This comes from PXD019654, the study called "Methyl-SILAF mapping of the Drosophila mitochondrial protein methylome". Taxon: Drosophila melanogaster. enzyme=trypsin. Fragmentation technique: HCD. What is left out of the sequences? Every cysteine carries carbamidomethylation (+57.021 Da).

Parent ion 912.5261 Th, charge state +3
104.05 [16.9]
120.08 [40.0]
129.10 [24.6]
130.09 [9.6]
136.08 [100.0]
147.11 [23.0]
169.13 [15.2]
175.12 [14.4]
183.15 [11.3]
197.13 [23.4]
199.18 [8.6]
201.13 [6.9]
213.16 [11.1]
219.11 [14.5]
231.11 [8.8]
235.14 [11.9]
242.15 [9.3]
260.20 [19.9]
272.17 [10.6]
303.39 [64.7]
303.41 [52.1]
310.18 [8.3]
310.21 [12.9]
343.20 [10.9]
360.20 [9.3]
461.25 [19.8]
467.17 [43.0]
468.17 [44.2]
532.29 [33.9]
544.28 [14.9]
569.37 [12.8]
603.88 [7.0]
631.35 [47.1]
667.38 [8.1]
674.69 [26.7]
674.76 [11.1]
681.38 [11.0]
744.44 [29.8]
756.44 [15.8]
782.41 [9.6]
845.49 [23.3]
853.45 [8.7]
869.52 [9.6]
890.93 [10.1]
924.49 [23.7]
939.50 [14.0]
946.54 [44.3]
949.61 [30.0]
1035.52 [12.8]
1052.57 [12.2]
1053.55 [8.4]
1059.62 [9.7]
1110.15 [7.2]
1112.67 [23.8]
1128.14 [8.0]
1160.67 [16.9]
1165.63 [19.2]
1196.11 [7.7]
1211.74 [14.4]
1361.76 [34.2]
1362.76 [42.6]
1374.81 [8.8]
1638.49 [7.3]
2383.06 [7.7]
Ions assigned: 147.11 is y1; 310.18 is y2; 667.38 is y5; 782.41 is y6; 853.45 is y7; 924.49 is y8; 1165.63 is y10; 1361.76 is y12; 681.38 is y12++; 569.37 is b5; 949.61 is b9; 1112.67 is b10; 1211.74 is b11; 1374.81 is b12; 129.10 is y1-H2O; 130.09 is y1-NH3; 1035.52 is y9-NH3; 169.13 is b3-H2O++; 199.18 is a2; 310.21 is internal-VPL; 343.20 is internal-KDV; 104.05 is imm(M); 136.08 is imm(Y); 1362.76 is y12 M+1
Sequences that fit:
  LLKDVPLGLYVYPVLQAADIMLYK - firm
PTMs: none | Formula: C132H211N27O33S | Mass error: +6.6 ppm | Share of listed intensity explained: 38% | Bond coverage: 12 of 23 | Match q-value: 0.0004 | Organism: Drosophila melanogaster